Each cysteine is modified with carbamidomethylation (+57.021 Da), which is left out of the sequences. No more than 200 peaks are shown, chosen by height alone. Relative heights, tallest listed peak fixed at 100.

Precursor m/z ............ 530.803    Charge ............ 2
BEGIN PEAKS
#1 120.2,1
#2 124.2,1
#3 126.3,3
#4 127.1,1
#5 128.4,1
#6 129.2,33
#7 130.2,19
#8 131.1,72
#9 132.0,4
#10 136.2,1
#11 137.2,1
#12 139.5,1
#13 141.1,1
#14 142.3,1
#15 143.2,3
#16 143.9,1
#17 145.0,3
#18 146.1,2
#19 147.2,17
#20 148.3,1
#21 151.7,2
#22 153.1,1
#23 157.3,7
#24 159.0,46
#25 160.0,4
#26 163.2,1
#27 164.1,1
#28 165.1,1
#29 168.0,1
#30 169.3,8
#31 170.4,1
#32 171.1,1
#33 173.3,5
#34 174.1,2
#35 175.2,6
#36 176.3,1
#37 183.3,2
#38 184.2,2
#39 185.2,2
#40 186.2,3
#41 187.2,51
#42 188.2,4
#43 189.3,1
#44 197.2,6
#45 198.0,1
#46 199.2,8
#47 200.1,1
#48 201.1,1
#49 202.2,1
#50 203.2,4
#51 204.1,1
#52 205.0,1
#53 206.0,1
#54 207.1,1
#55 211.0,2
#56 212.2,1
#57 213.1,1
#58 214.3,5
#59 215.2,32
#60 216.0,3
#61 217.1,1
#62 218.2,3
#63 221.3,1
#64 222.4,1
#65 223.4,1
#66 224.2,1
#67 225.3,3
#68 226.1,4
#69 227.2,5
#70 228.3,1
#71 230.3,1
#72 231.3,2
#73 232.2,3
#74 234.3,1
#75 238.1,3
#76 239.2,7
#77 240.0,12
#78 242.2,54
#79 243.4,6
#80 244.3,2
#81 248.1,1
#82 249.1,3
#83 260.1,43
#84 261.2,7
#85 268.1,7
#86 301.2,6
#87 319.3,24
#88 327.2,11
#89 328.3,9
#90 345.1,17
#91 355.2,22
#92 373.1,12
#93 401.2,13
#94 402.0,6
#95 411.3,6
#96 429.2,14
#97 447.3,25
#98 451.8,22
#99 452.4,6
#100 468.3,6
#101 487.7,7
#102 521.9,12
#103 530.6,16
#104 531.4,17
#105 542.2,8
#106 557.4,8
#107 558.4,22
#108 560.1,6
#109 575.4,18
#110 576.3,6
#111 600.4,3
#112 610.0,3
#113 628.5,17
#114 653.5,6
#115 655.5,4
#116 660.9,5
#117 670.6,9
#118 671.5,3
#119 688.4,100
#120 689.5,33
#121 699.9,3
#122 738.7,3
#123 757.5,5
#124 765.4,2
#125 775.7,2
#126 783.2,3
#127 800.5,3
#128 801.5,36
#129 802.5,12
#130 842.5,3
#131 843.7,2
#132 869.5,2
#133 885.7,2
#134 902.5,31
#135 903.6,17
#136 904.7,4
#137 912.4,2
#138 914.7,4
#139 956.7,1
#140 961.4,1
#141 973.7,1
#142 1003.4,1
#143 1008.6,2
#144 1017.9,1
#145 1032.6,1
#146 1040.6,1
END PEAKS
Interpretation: SATILQKGDK
Match probability: 99%
Modified residues: none | Formula: C45H81N13O16 | Theoretical neutral mass: 1059.5924 Da | Share of listed intensity explained: 61% | Bonds covered: 7 of 9 | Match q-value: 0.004 | Measured neutral mass: 1059.591 Da | Residues the ladder does not order: S1-A2, G8-D9
Interpreted peaks: y1 = 147.2, y3 = 319.3, y4 = 447.3, y5 = 575.4, y6 = 688.4, y7 = 801.5, y7²⁺ = 401.2, y8 = 902.5, y8²⁺ = 451.8, b2 = 159.0, b3 = 260.1, b4 = 373.1, b9 = 914.7, y1-H2O = 129.2, y3-H2O = 301.2, y4-H2O = 429.2, y5-H2O = 557.4, y5-NH3 = 558.4, y6-H2O = 670.6, b3-H2O = 242.2, b4-H2O = 355.2, b5-H2O = 468.3, a2 = 131.1, a3 = 232.2, y6²⁺ or a4 = 345.1, prec-H2O²⁺ = 521.9, y5 isotope = 576.3, y6 isotope = 689.5, y7 isotope = 802.5, y8 isotope = 903.6

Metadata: The sample derives from Flavobacterium sp. 316. Conditions of this sample: strain: DSM2064 (UW101); treatment: phosphate deplete; dose: 50 µM KH2PO4; medium: Minimal A medium with glucose. Enzyme: trypsin. The instrument in this experiment was Orbitrap Fusion ETD. Expect fragment mass errors of up to 0.5 m/z.